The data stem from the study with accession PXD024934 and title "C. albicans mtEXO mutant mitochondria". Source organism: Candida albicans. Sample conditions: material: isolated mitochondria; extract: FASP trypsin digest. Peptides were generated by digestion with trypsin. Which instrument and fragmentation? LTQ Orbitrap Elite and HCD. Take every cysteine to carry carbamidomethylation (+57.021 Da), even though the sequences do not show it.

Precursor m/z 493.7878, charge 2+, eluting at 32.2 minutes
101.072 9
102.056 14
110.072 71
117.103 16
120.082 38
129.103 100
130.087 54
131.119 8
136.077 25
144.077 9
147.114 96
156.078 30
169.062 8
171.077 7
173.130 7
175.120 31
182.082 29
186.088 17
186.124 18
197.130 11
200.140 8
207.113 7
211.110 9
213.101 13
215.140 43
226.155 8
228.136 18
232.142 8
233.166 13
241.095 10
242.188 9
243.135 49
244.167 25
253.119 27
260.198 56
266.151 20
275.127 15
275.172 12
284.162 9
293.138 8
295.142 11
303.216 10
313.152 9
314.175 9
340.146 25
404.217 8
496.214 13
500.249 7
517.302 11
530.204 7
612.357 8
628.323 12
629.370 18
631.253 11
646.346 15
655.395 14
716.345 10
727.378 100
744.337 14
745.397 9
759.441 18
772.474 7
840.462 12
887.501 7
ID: VQIRDDLK
Match confidence: 99%
PTMs: none; Cleavages seen: 4 of 7; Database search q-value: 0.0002; From protein: Uncharacterized protein (CAALFM_C500090CA, A0A1D8PMU4); Location: 49-56; Measured neutral mass: 985.561 Da
Matched peaks:
101.072	Q immonium
129.103	y1-H2O+
130.087	y1-NH3+
147.114	y1+
200.140	a2+
211.110	b2-NH3+
228.136	b2+
242.188	y2-H2O+
260.198	y2+
500.249	internal IRDD
727.378	b6+
759.441	y6+
840.462	b7+
887.501	y7+